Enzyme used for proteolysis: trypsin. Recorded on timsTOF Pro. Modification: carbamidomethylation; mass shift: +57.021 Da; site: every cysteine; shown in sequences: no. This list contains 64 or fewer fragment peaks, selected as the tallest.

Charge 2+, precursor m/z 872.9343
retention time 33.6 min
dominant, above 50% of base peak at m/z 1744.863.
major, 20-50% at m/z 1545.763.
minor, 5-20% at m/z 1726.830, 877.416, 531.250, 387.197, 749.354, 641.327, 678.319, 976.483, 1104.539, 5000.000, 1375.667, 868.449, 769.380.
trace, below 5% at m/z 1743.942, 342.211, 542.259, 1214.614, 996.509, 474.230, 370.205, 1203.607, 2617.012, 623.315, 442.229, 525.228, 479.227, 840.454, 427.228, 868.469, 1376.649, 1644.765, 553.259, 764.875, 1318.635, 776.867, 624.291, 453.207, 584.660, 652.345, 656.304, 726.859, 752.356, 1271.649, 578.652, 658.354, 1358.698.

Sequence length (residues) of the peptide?
17 residues long.

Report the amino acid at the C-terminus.
That is arginine (R).

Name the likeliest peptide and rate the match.
AQGLGDVQVQAFGSPDR
Conf.: secure, 99%

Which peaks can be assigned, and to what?
342.211 = a4; 370.205 = b4; 387.197 = y3; 427.228 = b5; 442.229 = int DVQV; 474.230 = y4; 525.228 = b6-NH3; 531.250 = y5; 542.259 = b6; 623.315 = b7-H2O; 624.291 = b7-NH3; 641.327 = b7; 678.319 = y6; 749.354 = y7; 752.356 = b8-NH3; 764.875 = y15-NH3^2; 769.380 = b8; 840.454 = a9; 868.449 = b9; 877.416 = y8; 976.483 = y9; 996.509 = b10; 1104.539 = y10; 1203.607 = y11; 1214.614 = b12; 1271.649 = b13; 1318.635 = y12; 1375.667 = y13; 1545.763 = y15; 1744.863 = precursor